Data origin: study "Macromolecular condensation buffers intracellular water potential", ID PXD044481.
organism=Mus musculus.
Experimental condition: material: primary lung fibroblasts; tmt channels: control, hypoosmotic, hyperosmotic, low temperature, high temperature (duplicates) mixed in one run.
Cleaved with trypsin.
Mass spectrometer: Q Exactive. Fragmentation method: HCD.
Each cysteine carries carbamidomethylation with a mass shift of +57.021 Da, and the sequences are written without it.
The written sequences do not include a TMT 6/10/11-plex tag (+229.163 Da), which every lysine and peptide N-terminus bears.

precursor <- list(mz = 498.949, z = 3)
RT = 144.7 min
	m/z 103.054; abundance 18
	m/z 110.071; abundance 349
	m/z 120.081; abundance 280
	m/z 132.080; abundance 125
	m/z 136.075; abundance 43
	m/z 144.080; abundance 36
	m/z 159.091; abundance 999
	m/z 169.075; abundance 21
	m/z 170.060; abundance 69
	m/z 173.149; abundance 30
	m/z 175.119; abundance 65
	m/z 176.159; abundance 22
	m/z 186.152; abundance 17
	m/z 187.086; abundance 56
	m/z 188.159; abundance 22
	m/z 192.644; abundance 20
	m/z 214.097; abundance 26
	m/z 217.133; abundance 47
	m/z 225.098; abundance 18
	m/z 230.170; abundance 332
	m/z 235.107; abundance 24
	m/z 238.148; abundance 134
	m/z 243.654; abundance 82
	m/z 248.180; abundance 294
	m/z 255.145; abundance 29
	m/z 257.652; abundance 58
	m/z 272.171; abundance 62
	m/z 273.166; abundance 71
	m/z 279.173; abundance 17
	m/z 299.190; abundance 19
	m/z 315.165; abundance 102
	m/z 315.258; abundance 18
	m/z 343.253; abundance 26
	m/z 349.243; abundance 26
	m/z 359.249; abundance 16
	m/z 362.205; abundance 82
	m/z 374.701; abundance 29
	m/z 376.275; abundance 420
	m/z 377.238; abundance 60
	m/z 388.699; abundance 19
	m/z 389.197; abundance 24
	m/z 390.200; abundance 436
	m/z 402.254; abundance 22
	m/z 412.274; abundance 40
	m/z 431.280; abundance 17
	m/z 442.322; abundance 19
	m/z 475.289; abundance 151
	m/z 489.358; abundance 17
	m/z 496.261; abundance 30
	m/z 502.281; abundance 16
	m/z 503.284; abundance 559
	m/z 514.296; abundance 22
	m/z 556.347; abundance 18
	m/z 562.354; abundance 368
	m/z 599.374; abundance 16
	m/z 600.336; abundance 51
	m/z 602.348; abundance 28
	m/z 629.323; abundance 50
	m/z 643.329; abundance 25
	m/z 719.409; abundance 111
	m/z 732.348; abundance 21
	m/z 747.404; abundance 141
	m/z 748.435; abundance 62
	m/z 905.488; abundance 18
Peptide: CIPFWWK [99%]
Formula: C69[13C]8H109N13[15N]2O13S
Theoretical neutral mass: 1493.8259 Da
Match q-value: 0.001
Neutral mass: 1493.825 Da
Residues whose order the peaks leave open: none
Fragment assignments:
immonium F	120.081
immonium W	159.091
tag ion	230.170
y2-NH3++	273.166
y1-NH3	359.249
a1	362.205
y1	376.275
b1	390.200
a2	475.289
b2	503.284
y2	562.354
b3	600.336
a4	719.409
b4	747.404
y3	748.435